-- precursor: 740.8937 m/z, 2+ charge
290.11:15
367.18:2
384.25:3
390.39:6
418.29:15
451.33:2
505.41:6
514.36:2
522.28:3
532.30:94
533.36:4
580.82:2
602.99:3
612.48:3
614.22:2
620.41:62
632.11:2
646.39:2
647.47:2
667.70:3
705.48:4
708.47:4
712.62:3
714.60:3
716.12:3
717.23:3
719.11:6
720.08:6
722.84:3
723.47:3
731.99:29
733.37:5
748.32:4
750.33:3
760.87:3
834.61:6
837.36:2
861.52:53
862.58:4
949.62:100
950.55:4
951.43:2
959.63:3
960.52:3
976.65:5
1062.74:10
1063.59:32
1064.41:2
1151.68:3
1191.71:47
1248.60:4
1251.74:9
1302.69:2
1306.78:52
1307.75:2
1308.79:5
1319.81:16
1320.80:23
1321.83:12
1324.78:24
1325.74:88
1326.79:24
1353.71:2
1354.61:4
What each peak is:
- 290.11: y2+
- 390.39: a1+
- 418.29: b1+
- 505.41: b2+
- 514.36: y4-H2O+
- 532.30: y4+
- 533.36: y4+ M+1
- 620.41: b3+
- 647.47: y5+
- 705.48: a4+
- 731.99: p-H2O++
- 834.61: b5+
- 861.52: y7+
- 862.58: y7+ M+1
- 949.62: b6+
- 950.55: b6+ M+1
- 976.65: y8+
- 1062.74: b7+
- 1063.59: y9+
- 1064.41: y9+ M+1
- 1191.71: b8+
- 1306.78: b9+
- 1307.75: b9+ M+1
Possible sequences:
- [TMTpro]-LSDLTDLEDR (prob. 0.99)
Chemical formula: C56[13C]7H106N14[15N]2O24
Monoisotopic mass: 1479.7741 Da
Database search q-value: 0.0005
Source protein: Beta-ketoacyl-[acyl-carrier-protein] synthase III (fabH, A0A5P2AW75)
Position in protein: 152-161
Measured neutral mass: 1479.773 Da

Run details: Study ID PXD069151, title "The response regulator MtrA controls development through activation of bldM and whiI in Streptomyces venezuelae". Biological source: Streptomyces venezuelae. The sample: strain: NRRL B-65442; material: mycelium from agar colonies; time: 5 days; mixed channels: wild type and mtrA deletion, each on MYM agar and R2YE agar; genome: NZ_CP018074.1. Digestion: trypsin. Instrument = Orbitrap Eclipse; fragmentation = CID. Fragment tolerance: 0.5 m/z.